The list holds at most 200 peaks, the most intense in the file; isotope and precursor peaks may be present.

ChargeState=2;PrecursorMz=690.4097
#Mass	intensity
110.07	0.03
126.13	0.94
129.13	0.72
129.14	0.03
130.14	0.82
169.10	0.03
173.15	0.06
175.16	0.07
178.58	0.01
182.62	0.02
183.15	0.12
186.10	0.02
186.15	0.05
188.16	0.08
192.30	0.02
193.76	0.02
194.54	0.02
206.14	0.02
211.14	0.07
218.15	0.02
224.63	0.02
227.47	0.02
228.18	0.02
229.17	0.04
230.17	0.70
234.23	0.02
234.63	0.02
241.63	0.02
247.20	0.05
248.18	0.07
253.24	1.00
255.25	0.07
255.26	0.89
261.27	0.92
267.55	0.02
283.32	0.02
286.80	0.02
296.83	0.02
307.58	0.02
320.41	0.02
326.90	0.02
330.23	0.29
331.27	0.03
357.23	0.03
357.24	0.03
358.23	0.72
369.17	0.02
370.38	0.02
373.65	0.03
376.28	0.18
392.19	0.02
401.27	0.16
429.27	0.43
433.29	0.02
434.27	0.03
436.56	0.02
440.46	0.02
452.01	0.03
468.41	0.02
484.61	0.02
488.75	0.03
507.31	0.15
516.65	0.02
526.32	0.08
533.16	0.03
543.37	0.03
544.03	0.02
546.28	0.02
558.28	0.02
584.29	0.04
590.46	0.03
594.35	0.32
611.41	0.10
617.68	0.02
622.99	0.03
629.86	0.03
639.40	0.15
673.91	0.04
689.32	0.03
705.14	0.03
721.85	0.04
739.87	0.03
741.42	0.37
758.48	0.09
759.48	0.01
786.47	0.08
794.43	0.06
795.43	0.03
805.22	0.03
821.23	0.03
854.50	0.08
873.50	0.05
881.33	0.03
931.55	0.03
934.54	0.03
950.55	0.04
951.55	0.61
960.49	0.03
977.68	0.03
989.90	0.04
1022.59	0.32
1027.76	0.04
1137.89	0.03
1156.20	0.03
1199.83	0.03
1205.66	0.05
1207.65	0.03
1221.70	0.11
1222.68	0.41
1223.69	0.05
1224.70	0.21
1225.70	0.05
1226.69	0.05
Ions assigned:
y1 +K(tmt)	376.28
y2 +M	507.31
y3 +S	594.35
y4 +F	741.42
y5 +I	854.50
y6 +P	951.55
y7 +A	1022.59
b1 +(tmt)-Q	358.23
b2 +A	429.27
b3 +P	526.32
b4 +I	639.40
b5 +F	786.47
b6 +S	873.50
a1	330.23
a2	401.27
a4	611.41
a5	758.48
cleaved tag	230.17
reporter	126.13
reporter	129.13
reporter	129.14
reporter	130.14
a5 M+1	759.48
Top candidate: (tmt)-QAPIFSMK(tmt)
Confidence in the match: 99%
Modifications: a TMT 6/10/11-plex tag on the N-terminus and a TMT 6/10/11-plex tag on K8 | Monoisotopic mass: 1378.8048 Da | Bond coverage: 7 of 7 | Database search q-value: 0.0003 | Source protein: Outer dense fiber protein 3 (MGAL_10B080979, A0A8B6DGA0) | Species: Mytilus galloprovincialis | Neutral mass: 1378.805 Da | Order not shown by the fragments: none

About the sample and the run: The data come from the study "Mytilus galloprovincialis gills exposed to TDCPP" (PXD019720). Species of origin: Mytilus galloprovincialis. Protease for the digest: trypsin. The instrument was LTQ Orbitrap Elite.